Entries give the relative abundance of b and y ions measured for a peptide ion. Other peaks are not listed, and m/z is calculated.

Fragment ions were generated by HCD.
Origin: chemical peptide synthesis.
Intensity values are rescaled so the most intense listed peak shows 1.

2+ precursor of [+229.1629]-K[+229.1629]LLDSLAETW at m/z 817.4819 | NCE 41
- mz:205.097 height:0.298 ion:y1
- mz:306.145 height:0.209 ion:y2
- mz:508.331 height:1.000 ion:b5^2
- mz:564.873 height:0.567 ion:b6^2
- mz:587.428 height:0.313 ion:b1
- mz:600.392 height:0.418 ion:b7^2
- mz:664.913 height:0.149 ion:b8^2
- mz:700.512 height:0.134 ion:b2
- mz:715.437 height:0.015 ion:b9^2
- mz:813.596 height:0.075 ion:b3
- mz:928.623 height:0.448 ion:b4
- mz:1015.655 height:0.284 ion:b5
- mz:1128.739 height:0.134 ion:b6
- mz:1199.776 height:0.090 ion:b7
- mz:1328.819 height:0.045 ion:b8

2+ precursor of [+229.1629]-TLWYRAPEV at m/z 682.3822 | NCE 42
- mz:247.129 height:0.060 ion:y2
- mz:331.218 height:0.770 ion:b1
- mz:344.182 height:0.500 ion:y3
- mz:415.219 height:0.120 ion:y4
- mz:444.302 height:0.970 ion:b2
- mz:475.276 height:0.650 ion:b5^2
- mz:510.795 height:0.070 ion:b6^2
- mz:571.320 height:0.100 ion:y5
- mz:623.843 height:0.110 ion:b8^2
- mz:630.381 height:1.000 ion:b3
- mz:734.383 height:0.160 ion:y6
- mz:793.445 height:0.380 ion:b4
- mz:920.462 height:0.190 ion:y7
- mz:1033.547 height:0.170 ion:y8

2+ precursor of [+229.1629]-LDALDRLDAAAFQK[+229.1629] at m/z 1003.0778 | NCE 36
- mz:343.254 height:0.135 ion:b1
- mz:376.276 height:0.351 ion:y1
- mz:458.281 height:0.297 ion:b2
- mz:504.334 height:0.189 ion:y2
- mz:529.318 height:0.054 ion:b3
- mz:624.867 height:0.622 ion:y9^2
- mz:651.403 height:0.162 ion:y3
- mz:677.880 height:0.054 ion:b11^2
- mz:722.440 height:0.081 ion:y4
- mz:757.429 height:0.270 ion:b5
- mz:774.441 height:1.000 ion:y12^2
- mz:793.477 height:0.054 ion:y5
- mz:831.954 height:0.054 ion:y13^2
- mz:864.514 height:0.487 ion:y6
- mz:913.530 height:0.054 ion:b6
- mz:979.541 height:0.027 ion:y7
- mz:1092.625 height:0.108 ion:y8
- mz:1141.641 height:0.514 ion:b8
- mz:1248.726 height:0.135 ion:y9
- mz:1629.880 height:0.054 ion:b13

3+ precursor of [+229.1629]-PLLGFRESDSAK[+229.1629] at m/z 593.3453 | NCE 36
- mz:376.276 height:0.440 ion:y1
- mz:440.307 height:0.280 ion:b2
- mz:447.313 height:0.270 ion:y2
- mz:457.295 height:0.220 ion:b6^2
- mz:511.277 height:0.040 ion:y7^2
- mz:521.816 height:0.030 ion:b7^2
- mz:534.345 height:1.000 ion:y3
- mz:553.391 height:0.280 ion:b3
- mz:565.332 height:0.040 ion:b8^2
- mz:584.812 height:0.030 ion:y8^2
- mz:610.413 height:0.300 ion:b4
- mz:613.322 height:0.160 ion:y9^2
- mz:622.845 height:0.960 ion:b9^2
- mz:649.372 height:0.160 ion:y4
- mz:666.361 height:0.060 ion:b10^2
- mz:669.864 height:0.160 ion:y10^2
- mz:701.880 height:0.070 ion:b11^2
- mz:726.406 height:0.110 ion:y11^2
- mz:736.404 height:0.240 ion:y5
- mz:757.481 height:0.180 ion:b5
- mz:865.446 height:0.210 ion:y6
- mz:1451.806 height:0.030 ion:y11

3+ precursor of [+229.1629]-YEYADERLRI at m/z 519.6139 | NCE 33
- mz:132.102 height:0.050 ion:y1
- mz:279.198 height:0.060 ion:y4^2
- mz:343.719 height:1.000 ion:y5^2
- mz:393.234 height:0.030 ion:b1
- mz:401.287 height:0.020 ion:y3
- mz:518.283 height:0.040 ion:y8^2
- mz:522.276 height:0.100 ion:b2
- mz:578.777 height:0.010 ion:b7^2
- mz:685.339 height:0.050 ion:b3
- mz:756.377 height:0.020 ion:b4
- mz:871.404 height:0.280 ion:b5

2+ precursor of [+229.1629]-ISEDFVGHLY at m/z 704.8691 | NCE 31
- mz:295.165 height:0.040 ion:y2
- mz:343.254 height:0.040 ion:b1
- mz:430.286 height:0.010 ion:b2
- mz:432.224 height:0.060 ion:y3
- mz:489.246 height:0.070 ion:y4
- mz:557.790 height:0.550 ion:b8^2
- mz:559.329 height:0.030 ion:b3
- mz:588.314 height:0.010 ion:y5
- mz:614.332 height:0.150 ion:b9^2
- mz:674.356 height:0.270 ion:b4
- mz:735.382 height:0.020 ion:y6
- mz:821.424 height:0.280 ion:b5
- mz:920.493 height:0.300 ion:b6
- mz:977.514 height:1.000 ion:b7
- mz:1066.484 height:0.010 ion:y9
- mz:1114.573 height:0.040 ion:b8

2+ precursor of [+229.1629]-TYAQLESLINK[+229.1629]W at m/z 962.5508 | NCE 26
- mz:331.218 height:0.160 ion:b1
- mz:494.281 height:0.160 ion:b2
- mz:562.355 height:0.110 ion:y2
- mz:565.318 height:0.190 ion:b3
- mz:676.398 height:0.280 ion:y3
- mz:693.377 height:0.240 ion:b4
- mz:789.482 height:0.220 ion:y4
- mz:806.461 height:0.240 ion:b5
- mz:860.506 height:1.000 ion:b11^2
- mz:902.566 height:0.100 ion:y5
- mz:935.504 height:0.340 ion:b6
- mz:989.598 height:0.360 ion:y6
- mz:1022.536 height:0.120 ion:b7
- mz:1118.641 height:0.310 ion:y7
- mz:1135.620 height:0.190 ion:b8
- mz:1231.725 height:0.220 ion:y8
- mz:1248.704 height:0.290 ion:b9
- mz:1359.783 height:0.170 ion:y9
- mz:1362.747 height:0.070 ion:b10
- mz:1430.820 height:0.190 ion:y10
- mz:1593.884 height:0.170 ion:y11

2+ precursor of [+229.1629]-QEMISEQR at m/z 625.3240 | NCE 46
- mz:175.119 height:0.520 ion:y1
- mz:303.178 height:0.490 ion:y2
- mz:358.229 height:0.320 ion:b1
- mz:487.271 height:1.000 ion:b2
- mz:519.252 height:0.070 ion:y4
- mz:618.312 height:0.640 ion:b3
- mz:632.336 height:0.050 ion:y5
- mz:731.396 height:0.170 ion:b4
- mz:763.377 height:0.150 ion:y6
- mz:818.428 height:0.130 ion:b5
- mz:892.419 height:0.080 ion:y7
- mz:947.471 height:0.040 ion:b6

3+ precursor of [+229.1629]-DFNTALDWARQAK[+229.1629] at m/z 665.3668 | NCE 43
- mz:345.197 height:0.680 ion:b1
- mz:366.240 height:0.060 ion:y4^2
- mz:376.276 height:0.490 ion:y1
- mz:401.758 height:0.060 ion:y5^2
- mz:447.313 height:0.360 ion:y2
- mz:492.266 height:0.210 ion:b2
- mz:494.798 height:1.000 ion:y6^2
- mz:552.312 height:0.030 ion:y7^2
- mz:575.371 height:0.270 ion:y3
- mz:606.308 height:0.290 ion:b3
- mz:608.854 height:0.020 ion:y8^2
- mz:644.372 height:0.040 ion:y9^2
- mz:694.896 height:0.030 ion:y10^2
- mz:707.356 height:0.230 ion:b4
- mz:710.365 height:0.040 ion:b10^2
- mz:731.473 height:0.010 ion:y4
- mz:751.917 height:0.020 ion:y11^2
- mz:778.393 height:0.240 ion:b5
- mz:802.510 height:0.020 ion:y5
- mz:825.452 height:0.070 ion:y12^2
- mz:891.477 height:0.080 ion:b6
- mz:988.589 height:0.040 ion:y6
- mz:1006.504 height:0.320 ion:b7
- mz:1103.616 height:0.020 ion:y7
- mz:1216.700 height:0.020 ion:y8
- mz:1263.621 height:0.010 ion:b9
- mz:1287.737 height:0.010 ion:y9

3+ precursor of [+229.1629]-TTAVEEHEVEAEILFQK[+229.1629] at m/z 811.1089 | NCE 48
- mz:331.218 height:0.170 ion:b1
- mz:376.276 height:0.350 ion:y1
- mz:432.266 height:0.270 ion:b2
- mz:499.261 height:0.490 ion:b7^2
- mz:503.303 height:0.810 ion:b3
- mz:504.334 height:0.220 ion:y2
- mz:563.783 height:0.380 ion:b8^2
- mz:602.371 height:0.660 ion:b4
- mz:613.317 height:0.070 ion:b9^2
- mz:651.403 height:0.220 ion:y3
- mz:677.838 height:0.050 ion:b10^2
- mz:731.414 height:0.880 ion:b5
- mz:764.487 height:0.090 ion:y4
- mz:860.456 height:1.000 ion:b6
- mz:877.571 height:0.030 ion:y5
- mz:1077.651 height:0.010 ion:y7
- mz:1126.558 height:0.010 ion:b8

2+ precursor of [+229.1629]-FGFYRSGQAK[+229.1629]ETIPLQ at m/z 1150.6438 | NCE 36
- mz:147.076 height:0.190 ion:y1
- mz:260.160 height:0.110 ion:y2
- mz:357.213 height:0.270 ion:y3
- mz:377.239 height:0.060 ion:b1
- mz:434.260 height:0.040 ion:b2
- mz:470.297 height:0.030 ion:y4
- mz:581.328 height:0.060 ion:b3
- mz:800.954 height:0.150 ion:b10^2
- mz:865.475 height:0.580 ion:b11^2
- mz:900.493 height:0.070 ion:b5
- mz:915.999 height:1.000 ion:b12^2
- mz:972.541 height:0.570 ion:b13^2
- mz:1021.067 height:0.130 ion:b14^2
- mz:1057.646 height:0.020 ion:y7
- mz:1077.609 height:0.140 ion:b15^2
- mz:1243.642 height:0.030 ion:b9

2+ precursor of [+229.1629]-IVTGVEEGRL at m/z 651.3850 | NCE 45
- mz:132.102 height:0.050 ion:y1
- mz:288.203 height:0.070 ion:y2
- mz:343.254 height:1.000 ion:b1
- mz:345.224 height:0.540 ion:y3
- mz:442.323 height:0.510 ion:b2
- mz:474.267 height:0.310 ion:y4
- mz:543.370 height:0.240 ion:b3
- mz:585.838 height:0.050 ion:b9^2
- mz:600.392 height:0.810 ion:b4
- mz:603.310 height:0.060 ion:y5
- mz:699.460 height:0.390 ion:b5
- mz:759.400 height:0.100 ion:y7
- mz:828.503 height:0.270 ion:b6
- mz:860.447 height:0.170 ion:y8
- mz:957.545 height:0.090 ion:b7
- mz:959.516 height:0.290 ion:y9

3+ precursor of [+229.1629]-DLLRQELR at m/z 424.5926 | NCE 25
- mz:175.119 height:0.270 ion:y1
- mz:273.156 height:0.020 ion:y4^2
- mz:288.203 height:0.620 ion:y2
- mz:345.197 height:0.330 ion:b1
- mz:351.206 height:0.020 ion:y5^2
- mz:364.237 height:0.200 ion:b4^2
- mz:407.748 height:0.020 ion:y6^2
- mz:417.246 height:0.050 ion:y3
- mz:428.266 height:0.060 ion:b5^2
- mz:458.281 height:0.260 ion:b2
- mz:464.290 height:0.560 ion:y7^2
- mz:492.787 height:1.000 ion:b6^2
- mz:545.304 height:0.150 ion:y4
- mz:549.329 height:0.240 ion:b7^2
- mz:571.365 height:0.070 ion:b3